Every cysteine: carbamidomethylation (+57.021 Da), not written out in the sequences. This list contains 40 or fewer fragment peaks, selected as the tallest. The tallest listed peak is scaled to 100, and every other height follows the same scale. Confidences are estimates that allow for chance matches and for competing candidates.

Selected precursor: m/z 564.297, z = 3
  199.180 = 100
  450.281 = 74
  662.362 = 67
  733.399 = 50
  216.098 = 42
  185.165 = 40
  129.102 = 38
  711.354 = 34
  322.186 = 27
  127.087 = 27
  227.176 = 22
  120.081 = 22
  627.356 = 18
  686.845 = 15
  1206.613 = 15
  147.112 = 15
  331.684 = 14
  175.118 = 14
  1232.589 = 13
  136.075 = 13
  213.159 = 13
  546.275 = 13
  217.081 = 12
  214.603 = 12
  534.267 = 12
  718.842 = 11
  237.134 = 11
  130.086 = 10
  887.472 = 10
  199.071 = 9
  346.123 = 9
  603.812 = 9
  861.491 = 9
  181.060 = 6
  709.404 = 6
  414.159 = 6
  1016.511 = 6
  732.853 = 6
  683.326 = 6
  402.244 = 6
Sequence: unidentified

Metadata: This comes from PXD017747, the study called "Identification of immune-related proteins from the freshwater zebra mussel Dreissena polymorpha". The sample under study is from Dreissena polymorpha. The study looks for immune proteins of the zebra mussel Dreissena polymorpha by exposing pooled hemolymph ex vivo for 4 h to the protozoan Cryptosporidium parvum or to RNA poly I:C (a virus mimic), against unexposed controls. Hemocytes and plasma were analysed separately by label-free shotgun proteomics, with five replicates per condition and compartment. Proteins were digested with trypsin. Data were collected on Q Exactive HF.